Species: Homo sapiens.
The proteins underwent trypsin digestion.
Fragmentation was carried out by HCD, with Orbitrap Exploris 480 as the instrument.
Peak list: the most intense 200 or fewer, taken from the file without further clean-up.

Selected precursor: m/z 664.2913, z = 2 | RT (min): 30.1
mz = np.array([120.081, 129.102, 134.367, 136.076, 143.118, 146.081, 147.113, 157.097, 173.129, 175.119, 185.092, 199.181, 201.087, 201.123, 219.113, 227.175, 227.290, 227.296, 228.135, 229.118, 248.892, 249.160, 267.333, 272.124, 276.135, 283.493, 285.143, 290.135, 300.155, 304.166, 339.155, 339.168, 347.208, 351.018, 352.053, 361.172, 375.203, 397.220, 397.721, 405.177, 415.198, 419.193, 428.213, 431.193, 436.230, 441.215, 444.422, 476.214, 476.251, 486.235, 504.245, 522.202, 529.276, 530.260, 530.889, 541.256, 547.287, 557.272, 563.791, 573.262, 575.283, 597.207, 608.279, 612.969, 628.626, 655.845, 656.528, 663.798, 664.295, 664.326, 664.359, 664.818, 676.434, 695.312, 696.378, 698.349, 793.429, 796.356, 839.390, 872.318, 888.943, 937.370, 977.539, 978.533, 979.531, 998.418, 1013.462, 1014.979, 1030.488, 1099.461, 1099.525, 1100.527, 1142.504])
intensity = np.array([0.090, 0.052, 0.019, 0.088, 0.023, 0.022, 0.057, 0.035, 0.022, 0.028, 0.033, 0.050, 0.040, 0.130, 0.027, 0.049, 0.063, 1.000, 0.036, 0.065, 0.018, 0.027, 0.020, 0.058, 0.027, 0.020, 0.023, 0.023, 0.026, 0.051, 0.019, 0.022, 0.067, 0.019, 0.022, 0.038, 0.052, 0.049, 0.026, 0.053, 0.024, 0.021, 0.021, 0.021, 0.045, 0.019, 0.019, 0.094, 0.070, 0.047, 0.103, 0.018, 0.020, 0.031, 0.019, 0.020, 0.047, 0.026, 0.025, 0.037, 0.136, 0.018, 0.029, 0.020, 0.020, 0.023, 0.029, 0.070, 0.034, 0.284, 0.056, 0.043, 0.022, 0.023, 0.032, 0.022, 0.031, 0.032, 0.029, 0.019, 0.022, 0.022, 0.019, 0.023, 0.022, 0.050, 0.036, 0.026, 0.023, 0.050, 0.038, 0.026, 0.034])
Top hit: DITSDTSGDFRN - 75%; alternatively none of these - 25%
Measured neutral mass: 1326.568 Da
Identified fragments:
  201.12 a2
  120.08 imm. F
  229.12 b2
  1099.46 y10
  998.42 y9
  436.23 y3
  664.30 p^2+
  796.36 y7
  608.28 y5
  695.31 y6
  339.16 y6-H2O^2+